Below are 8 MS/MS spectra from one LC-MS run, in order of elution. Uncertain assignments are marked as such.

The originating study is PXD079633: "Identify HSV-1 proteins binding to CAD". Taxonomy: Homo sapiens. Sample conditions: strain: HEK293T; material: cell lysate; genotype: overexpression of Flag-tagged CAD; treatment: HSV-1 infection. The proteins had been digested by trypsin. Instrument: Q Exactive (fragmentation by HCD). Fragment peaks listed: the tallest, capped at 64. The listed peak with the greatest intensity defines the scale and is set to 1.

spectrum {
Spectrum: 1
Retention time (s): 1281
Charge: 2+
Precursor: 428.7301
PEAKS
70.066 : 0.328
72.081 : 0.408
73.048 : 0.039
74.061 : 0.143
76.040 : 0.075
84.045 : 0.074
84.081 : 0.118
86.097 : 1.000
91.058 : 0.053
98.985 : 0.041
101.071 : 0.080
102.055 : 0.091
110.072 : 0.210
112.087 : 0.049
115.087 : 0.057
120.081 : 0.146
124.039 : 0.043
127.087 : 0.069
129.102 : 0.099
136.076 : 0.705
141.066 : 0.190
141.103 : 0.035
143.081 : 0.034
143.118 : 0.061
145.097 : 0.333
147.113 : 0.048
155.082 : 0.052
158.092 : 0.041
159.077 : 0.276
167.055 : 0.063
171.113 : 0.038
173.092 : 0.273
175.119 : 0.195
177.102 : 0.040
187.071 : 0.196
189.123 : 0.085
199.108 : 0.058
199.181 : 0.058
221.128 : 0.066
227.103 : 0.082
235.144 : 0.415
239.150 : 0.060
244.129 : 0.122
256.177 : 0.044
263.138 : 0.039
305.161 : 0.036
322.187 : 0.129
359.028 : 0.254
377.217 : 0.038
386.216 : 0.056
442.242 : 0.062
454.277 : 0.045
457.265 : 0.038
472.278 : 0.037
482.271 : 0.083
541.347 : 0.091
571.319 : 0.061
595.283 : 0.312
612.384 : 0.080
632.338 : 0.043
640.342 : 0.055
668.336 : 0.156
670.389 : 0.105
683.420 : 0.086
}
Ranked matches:
1. GEVRPELG (60%)
2. another sequence or form (40%)
Ion assignments: 70.066: Imm-P; 72.081: Imm-V; 76.040: y(1); 84.045: Imm-E-H2O; 86.097: Imm-L/I; 102.055: Imm-E; 112.087: Imm-R-NH3; 159.077: a(2); 171.113: y(2)-H2O; 187.071: b(2); 189.123: y(2); 442.242: b(4); 482.271: int. EVRP; 571.319: y(5); 640.342: a(6); 668.336: b(6); 670.389: y(6)

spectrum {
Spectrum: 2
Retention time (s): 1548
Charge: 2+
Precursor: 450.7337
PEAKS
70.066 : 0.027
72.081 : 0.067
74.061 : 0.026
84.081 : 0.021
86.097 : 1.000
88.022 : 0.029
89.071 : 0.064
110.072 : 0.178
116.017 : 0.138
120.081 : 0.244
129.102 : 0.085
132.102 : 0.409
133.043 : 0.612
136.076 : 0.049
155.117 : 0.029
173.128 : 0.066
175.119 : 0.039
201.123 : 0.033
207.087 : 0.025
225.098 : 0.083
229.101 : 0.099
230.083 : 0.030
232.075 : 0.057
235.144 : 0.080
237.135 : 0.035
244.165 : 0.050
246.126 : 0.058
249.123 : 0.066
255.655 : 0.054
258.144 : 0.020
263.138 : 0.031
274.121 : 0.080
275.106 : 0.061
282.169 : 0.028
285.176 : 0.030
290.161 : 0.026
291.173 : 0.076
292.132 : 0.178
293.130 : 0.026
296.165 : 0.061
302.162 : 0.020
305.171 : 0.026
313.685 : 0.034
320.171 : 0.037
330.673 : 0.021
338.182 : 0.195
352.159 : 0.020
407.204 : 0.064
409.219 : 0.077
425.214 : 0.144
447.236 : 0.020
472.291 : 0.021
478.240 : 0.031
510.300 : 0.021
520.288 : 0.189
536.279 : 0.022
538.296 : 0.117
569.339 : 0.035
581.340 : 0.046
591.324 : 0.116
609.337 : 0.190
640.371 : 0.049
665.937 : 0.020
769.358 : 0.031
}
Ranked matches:
1. TVHSLAC[Carbamidomethyl]L (99%)
Formula: C38H65N11O12S
Error: -0.7 ppm
Intensity explained: 70%
From protein: Multifunctional protein CAD (CAD, P27708)
Taxon: Homo sapiens
Ion assignments: 72.081: Imm-V; 74.061: a(1); 86.097: Imm-L/I; 110.072: Imm-H; 132.102: y(1); 133.043: Imm-C(cam); 173.128: a(2); 201.123: b(2); 207.087: int. HS-H2O; 225.098: int. HS; 232.075: int. AC[Carbamidomethyl]; 237.135: int. VH; 274.121: y(2)-H2O; 292.132: y(2); 296.165: b(6)-H2O^2; 305.171: b(6)^2; 320.171: b(3)-H2O; 338.182: b(3); 407.204: b(4)-H2O; 409.219: int. HSLA; 425.214: b(4); 510.300: a(5); 520.288: b(5)-H2O; 538.296: b(5); 581.340: a(6); 591.324: b(6)-H2O; 609.337: b(6); 769.358: b(7)

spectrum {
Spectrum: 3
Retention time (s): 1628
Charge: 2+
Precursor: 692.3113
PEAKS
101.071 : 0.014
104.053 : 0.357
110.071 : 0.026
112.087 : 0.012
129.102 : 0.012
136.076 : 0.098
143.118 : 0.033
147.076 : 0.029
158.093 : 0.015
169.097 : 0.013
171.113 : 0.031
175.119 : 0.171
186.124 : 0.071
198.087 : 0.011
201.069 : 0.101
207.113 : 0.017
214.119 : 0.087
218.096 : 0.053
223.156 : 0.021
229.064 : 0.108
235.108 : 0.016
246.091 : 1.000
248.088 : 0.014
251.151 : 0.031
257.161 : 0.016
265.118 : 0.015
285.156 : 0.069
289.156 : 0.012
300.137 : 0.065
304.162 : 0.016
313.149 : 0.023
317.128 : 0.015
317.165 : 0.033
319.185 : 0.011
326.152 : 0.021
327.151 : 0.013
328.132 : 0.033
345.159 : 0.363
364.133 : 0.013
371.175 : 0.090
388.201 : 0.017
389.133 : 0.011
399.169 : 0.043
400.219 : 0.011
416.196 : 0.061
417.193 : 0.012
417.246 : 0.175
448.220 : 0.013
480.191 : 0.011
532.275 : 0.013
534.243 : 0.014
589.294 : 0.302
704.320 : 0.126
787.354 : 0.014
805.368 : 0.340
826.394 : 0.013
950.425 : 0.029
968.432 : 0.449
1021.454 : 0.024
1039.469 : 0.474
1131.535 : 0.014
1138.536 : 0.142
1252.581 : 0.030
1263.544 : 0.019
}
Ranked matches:
1. MNVAYTDGDLER (99%)
Formula: C57H90N16O22S
Error: -4.0 ppm
Intensity explained: 89%
From protein: Multifunctional protein CAD (CAD, P27708)
Taxon: Homo sapiens
Ion assignments: 104.053: Imm-M; 112.087: Imm-R-NH3; 136.076: Imm-Y; 143.118: int. VA-CO; 158.093: y(1)-NH3; 171.113: int. VA; 175.119: y(1); 186.124: int. NV-CO; 207.113: int. AY-CO; 214.119: int. NV; 218.096: a(2); 229.064: b(2)-NH3; 235.108: int. AY; 246.091: b(2); 265.118: int. YT; 285.156: int. NVA; 304.162: y(2); 317.165: a(3); 327.151: b(3)-H2O; 328.132: b(3)-NH3; 345.159: b(3); 388.201: a(4); 389.133: int. TDGD; 399.169: b(4)-NH3; 400.219: y(3)-NH3; 416.196: b(4); 417.246: y(3); 448.220: int. NVAY; 532.275: y(4); 589.294: y(5); 704.320: y(6); 787.354: y(7)-H2O; 805.368: y(7); 950.425: y(8)-H2O; 968.432: y(8); 1021.454: y(9)-H2O; 1039.469: y(9); 1138.536: y(10); 1252.581: y(11)

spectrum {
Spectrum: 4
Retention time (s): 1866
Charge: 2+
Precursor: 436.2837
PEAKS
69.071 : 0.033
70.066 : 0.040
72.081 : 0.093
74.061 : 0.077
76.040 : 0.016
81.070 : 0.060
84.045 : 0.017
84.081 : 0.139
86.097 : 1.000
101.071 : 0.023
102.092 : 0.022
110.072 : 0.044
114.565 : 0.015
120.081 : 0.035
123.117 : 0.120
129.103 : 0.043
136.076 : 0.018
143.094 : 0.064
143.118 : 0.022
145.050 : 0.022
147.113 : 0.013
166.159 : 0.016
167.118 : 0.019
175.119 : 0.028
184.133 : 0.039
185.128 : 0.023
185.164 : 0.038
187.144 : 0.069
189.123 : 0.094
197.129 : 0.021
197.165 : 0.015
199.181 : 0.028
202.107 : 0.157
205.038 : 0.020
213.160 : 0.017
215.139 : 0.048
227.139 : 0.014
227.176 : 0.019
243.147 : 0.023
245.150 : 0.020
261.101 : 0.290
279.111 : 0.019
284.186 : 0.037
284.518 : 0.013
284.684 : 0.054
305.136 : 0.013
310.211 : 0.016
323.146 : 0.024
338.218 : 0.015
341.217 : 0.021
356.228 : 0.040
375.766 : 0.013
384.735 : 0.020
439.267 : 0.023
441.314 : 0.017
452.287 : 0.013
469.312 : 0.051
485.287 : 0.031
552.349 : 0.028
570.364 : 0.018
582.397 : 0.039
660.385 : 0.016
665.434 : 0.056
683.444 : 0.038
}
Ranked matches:
1. KNILLTIG (85%)
2. another sequence or form (15%)
Formula: C40H74N10O11
Error: -1.2 ppm
Intensity explained: 46%
From protein: Multifunctional protein CAD (CAD, P27708)
Taxon: Homo sapiens
Ion assignments: 74.061: Imm-T; 76.040: y(1); 84.081: Imm-K-NH3; 86.097: Imm-L/I; 189.123: y(2); 243.147: b(2); 338.218: b(3)-H2O; 341.217: int. NIL; 356.228: b(3); 452.287: b(4)-NH3; 469.312: b(4); 582.397: b(5); 665.434: b(6)-H2O; 683.444: b(6)

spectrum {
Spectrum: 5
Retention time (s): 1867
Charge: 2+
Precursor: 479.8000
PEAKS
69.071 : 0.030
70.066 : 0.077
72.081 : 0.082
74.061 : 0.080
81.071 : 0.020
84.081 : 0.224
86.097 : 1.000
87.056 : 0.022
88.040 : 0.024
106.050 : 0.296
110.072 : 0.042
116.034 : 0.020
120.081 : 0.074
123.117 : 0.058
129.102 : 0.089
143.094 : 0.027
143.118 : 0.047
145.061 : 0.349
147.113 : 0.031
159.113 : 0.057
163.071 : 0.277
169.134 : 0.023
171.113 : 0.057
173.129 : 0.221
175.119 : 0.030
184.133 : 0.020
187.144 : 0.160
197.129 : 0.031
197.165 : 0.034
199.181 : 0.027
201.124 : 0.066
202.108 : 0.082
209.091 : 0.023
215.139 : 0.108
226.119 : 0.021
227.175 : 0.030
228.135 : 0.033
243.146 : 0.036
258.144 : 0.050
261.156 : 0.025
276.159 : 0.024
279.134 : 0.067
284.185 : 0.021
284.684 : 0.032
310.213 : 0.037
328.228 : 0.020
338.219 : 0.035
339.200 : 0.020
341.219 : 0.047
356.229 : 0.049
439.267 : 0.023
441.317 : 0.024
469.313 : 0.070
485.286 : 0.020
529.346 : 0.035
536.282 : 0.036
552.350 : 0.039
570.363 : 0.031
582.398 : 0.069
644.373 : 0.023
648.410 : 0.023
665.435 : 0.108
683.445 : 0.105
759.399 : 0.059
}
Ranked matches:
1. KNILLTIGS (99%)
Formula: C43H79N11O13
Error: -0.5 ppm
Intensity explained: 68%
From protein: Multifunctional protein CAD (CAD, P27708)
Taxon: Homo sapiens
Ion assignments: 74.061: Imm-T; 84.081: Imm-K-NH3; 86.097: Imm-L/I; 87.056: Imm-N; 88.040: y(1)-H2O; 106.050: y(1); 143.118: int. IG-CO; 145.061: y(2)-H2O; 163.071: y(2); 171.113: int. IG; 187.144: int. LT-CO; 197.129: int. LT-H2O; 199.181: int. IL-CO; 215.139: int. LT; 226.119: b(2)-NH3; 227.175: int. IL; 228.135: int. NI; 243.146: b(2); 258.144: y(3)-H2O; 276.159: y(3); 338.219: b(3)-H2O; 339.200: b(3)-NH3; 341.219: int. NIL; 356.229: b(3); 441.317: a(4); 469.313: b(4); 582.398: b(5); 665.435: b(6)-H2O; 683.445: b(6)

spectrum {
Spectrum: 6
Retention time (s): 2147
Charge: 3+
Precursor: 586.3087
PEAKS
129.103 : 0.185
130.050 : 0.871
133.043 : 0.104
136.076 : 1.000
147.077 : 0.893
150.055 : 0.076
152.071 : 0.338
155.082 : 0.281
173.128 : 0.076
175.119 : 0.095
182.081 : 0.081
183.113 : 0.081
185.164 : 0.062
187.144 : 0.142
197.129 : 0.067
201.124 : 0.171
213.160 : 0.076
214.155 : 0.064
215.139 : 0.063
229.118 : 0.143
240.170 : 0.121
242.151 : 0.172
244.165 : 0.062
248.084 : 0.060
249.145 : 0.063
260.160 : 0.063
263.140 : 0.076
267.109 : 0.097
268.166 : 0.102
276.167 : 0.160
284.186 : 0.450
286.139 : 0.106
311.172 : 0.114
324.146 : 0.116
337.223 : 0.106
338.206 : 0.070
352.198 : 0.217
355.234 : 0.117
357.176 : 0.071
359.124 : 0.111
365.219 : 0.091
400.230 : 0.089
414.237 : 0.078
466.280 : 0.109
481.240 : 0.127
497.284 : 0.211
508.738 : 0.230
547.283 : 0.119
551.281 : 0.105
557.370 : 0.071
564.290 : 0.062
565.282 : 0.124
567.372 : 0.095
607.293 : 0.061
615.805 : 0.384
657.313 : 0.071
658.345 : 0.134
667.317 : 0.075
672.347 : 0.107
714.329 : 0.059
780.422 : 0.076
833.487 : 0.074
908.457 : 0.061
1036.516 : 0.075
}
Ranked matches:
1. TLHEWLQQHGIPGLQ (99%)
Formula: C80H121N23O22
Error: -0.8 ppm
Intensity explained: 36%
From protein: Multifunctional protein CAD (CAD, P27708)
Taxon: Homo sapiens
Ion assignments: 130.050: y(1)-NH3; 147.077: y(1); 187.144: a(2); 197.129: b(2)-H2O; 215.139: b(2); 242.151: y(2)-H2O; 260.160: y(2); 268.166: int. GIP; 352.198: b(3); 414.237: y(4); 481.240: b(4); 607.293: b(10)-NH3^2; 615.805: b(10)^2; 667.317: b(5); 672.347: b(11)^2; 908.457: b(7); 1036.516: b(8)

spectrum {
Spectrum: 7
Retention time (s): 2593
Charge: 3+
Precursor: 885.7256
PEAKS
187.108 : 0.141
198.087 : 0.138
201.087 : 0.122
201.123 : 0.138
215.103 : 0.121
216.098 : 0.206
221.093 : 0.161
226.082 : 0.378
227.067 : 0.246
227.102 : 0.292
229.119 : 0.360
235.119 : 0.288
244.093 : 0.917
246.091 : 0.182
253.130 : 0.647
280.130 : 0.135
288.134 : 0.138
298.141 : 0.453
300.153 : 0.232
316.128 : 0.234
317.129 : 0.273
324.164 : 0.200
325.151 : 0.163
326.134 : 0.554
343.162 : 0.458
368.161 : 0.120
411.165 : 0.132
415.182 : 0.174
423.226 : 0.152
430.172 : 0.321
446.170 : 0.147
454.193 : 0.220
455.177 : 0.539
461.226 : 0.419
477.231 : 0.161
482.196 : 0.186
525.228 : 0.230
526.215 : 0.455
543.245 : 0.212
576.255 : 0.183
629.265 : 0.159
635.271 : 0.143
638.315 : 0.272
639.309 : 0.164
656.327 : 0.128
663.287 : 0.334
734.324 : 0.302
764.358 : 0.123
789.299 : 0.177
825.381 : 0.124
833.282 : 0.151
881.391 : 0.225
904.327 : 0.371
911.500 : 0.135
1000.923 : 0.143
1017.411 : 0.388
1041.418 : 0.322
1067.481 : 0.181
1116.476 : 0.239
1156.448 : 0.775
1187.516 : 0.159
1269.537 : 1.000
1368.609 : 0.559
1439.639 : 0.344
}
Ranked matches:
1. QDVEALWENMAVIDC[Carbamidomethyl]FASDHAPH (99%)
Formula: C115H167N31O38S2
Error: +0.8 ppm
Intensity explained: 76%
From protein: Multifunctional protein CAD (CAD, P27708)
Taxon: Homo sapiens
Ion assignments: 187.108: int. DV-CO; 201.087: int. EA; 201.123: int. VE-CO; 215.103: int. DV; 216.098: a(2); 226.082: b(2)-H2O; 227.067: b(2)-NH3; 229.119: int. VE; 235.119: y(2)-H2O; 244.093: b(2); 246.091: int. NM; 253.130: y(2); 288.134: int. WE-CO; 316.128: int. WE; 317.129: int. NMA; 324.164: y(3); 325.151: b(3)-H2O; 326.134: b(3)-NH3; 343.162: b(3); 411.165: int. ASDH; 415.182: int. DVEA; 430.172: int. WEN; 446.170: int. ENMA; 454.193: b(4)-H2O; 455.177: b(4)-NH3; 461.226: y(4); 525.228: b(5)-H2O; 526.215: b(5)-NH3; 543.245: b(5); 576.255: y(5); 635.271: y(11)^2; 638.315: b(6)-H2O; 656.327: b(6); 663.287: y(6); 734.324: y(7); 825.381: b(7)-NH3; 881.391: y(8); 1041.418: y(9); 1067.481: b(9)-H2O; 1156.448: y(10); 1269.537: y(11); 1368.609: y(12); 1439.639: y(13)

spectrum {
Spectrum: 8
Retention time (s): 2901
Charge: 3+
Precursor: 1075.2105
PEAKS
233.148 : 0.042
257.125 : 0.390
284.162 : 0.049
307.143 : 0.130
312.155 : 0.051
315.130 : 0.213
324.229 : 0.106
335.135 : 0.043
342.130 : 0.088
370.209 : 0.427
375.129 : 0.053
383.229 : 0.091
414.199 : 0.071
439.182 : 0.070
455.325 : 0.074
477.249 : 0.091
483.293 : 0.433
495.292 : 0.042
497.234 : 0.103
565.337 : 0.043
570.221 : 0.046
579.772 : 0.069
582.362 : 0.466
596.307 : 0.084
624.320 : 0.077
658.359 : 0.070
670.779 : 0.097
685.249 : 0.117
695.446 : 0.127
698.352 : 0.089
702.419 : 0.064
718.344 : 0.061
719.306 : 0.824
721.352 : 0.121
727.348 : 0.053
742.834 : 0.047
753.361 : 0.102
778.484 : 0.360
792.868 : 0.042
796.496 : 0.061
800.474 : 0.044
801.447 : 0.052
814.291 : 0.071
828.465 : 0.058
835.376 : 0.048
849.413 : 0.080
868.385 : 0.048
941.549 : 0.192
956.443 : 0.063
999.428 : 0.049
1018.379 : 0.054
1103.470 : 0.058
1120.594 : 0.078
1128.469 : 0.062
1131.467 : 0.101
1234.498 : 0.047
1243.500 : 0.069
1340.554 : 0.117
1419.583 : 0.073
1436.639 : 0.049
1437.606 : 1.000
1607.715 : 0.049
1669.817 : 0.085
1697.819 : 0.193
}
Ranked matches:
1. [Carbamidomethyl]-AQILVLTYPLIGNYGIPPDEMDEFGLC[Carbamidomethyl]K (75%)
2. another sequence or form (25%)
Ion assignments: 257.125: b(2); 307.143: y(2); 324.229: int. PLI; 335.135: int. GNY; 342.130: int. PDE; 370.209: b(3); 439.182: int. PPDE; 477.249: y(4); 483.293: b(4); 495.292: int. PLIGN; 565.337: b(5)-NH3; 570.221: int. PPDEM; 582.362: b(5); 624.320: y(5); 658.359: int. PLIGNY; 670.779: y(11)^2; 685.249: int. PPDEMD; 695.446: b(6); 719.306: y(12)^2; 753.361: y(6); 778.484: b(7)-H2O; 796.496: b(7); 868.385: y(7); 941.549: b(8)-H2O; 999.428: y(8); 1128.469: y(9); 1243.500: y(10); 1340.554: y(11); 1419.583: y(12)-H2O; 1437.606: y(12); 1607.715: y(14)